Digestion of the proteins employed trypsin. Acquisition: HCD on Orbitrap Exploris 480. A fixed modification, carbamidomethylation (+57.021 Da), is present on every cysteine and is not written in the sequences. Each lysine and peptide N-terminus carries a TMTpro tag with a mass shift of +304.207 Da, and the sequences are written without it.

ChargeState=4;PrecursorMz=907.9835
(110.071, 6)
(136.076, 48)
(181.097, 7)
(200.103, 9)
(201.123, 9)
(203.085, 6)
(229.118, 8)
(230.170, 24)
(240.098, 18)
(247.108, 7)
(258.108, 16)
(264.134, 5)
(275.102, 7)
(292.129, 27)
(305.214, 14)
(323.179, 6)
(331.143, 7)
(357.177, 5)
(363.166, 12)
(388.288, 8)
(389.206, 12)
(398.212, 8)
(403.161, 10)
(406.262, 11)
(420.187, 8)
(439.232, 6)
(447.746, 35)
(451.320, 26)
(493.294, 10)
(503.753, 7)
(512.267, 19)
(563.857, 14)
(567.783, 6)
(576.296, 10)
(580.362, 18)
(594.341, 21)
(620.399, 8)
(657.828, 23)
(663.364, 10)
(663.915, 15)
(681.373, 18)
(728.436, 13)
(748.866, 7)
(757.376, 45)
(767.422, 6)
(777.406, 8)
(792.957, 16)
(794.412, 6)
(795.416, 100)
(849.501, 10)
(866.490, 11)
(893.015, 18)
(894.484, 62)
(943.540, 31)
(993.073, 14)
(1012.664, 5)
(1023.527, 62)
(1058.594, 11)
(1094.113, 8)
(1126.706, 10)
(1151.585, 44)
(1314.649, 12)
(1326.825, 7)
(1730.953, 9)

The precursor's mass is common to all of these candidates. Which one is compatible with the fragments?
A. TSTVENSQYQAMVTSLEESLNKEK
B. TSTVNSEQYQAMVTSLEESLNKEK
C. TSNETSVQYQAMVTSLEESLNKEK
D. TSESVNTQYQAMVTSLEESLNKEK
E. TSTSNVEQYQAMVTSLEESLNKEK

E, which is TSTSNVEQYQAMVTSLEESLNKEK.

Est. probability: 99%
Fragment ions: {"136.08": "imm Y", "200.10": "int QA", "201.12": "int VT", "203.09": "int AM", "229.12": "int VE", "240.10": "int EQ-18", "258.11": "int EQ", "264.13": "int QY-28", "292.13": "int QY", "305.21": "tag ion", "331.14": "int QAM", "357.18": "int VEQ", "363.17": "int YQA", "406.26": "b1", "420.19": "int QYQ", "451.32": "y1", "493.29": "b2", "563.86": "y4(2+)", "580.36": "y2", "594.34": "b3", "620.40": "y5(2+)", "663.36": "b4-18", "663.92": "y6(2+)", "681.37": "b4", "728.44": "y7(2+)", "767.42": "a5", "777.41": "b5-18", "792.96": "y8(2+)", "795.42": "b5", "849.50": "y9(2+)", "866.49": "a6", "893.02": "y10(2+)", "894.48": "b6", "943.54": "y11(2+)", "993.07": "y12(2+)", "1012.66": "y3", "1023.53": "b7", "1058.59": "y13(2+)", "1094.11": "y14(2+)", "1126.71": "y4", "1151.59": "b8", "1314.65": "b9", "1326.83": "y6"}